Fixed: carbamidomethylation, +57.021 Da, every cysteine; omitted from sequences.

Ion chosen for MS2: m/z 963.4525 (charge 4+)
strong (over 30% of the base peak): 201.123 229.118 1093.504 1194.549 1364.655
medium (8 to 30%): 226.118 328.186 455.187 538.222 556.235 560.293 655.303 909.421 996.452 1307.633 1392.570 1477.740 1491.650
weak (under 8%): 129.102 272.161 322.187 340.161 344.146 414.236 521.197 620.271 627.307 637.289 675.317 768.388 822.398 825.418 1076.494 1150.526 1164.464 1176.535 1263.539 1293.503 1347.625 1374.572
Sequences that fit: {"DIVEDEDDDFLKGEVPQNDTVIGITPSSFDTHFR": "90%"}
Mods: none
Elemental formula: C168H252N42O62
Share of listed intensity explained: 85%
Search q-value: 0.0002
Precursor neutral mass: 3849.781 Da
Interpreted peaks: [(322.187, "y2"), (560.293, "y4"), (675.317, "y5"), (909.421, "y7"), (996.452, "y8"), (1093.504, "y9"), (1194.549, "y10"), (1307.633, "y11"), (1364.655, "y12"), (1477.740, "y13"), (229.118, "b2"), (328.186, "b3"), (1491.650, "b13"), (1176.535, "y10-H2O"), (1347.625, "y12-NH3"), (201.123, "a2"), (226.118, "internal PQ"), (272.161, "internal GIT"), (340.161, "internal PQN"), (344.146, "internal VED"), (414.236, "internal KGEV"), (455.187, "internal PQND"), (556.235, "internal PQNDT"), (655.303, "internal PQNDTV")]

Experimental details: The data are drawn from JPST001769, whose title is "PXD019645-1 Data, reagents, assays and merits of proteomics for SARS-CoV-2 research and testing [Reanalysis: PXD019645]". The protease here was trypsin. Acquired on Orbitrap Fusion Lumos.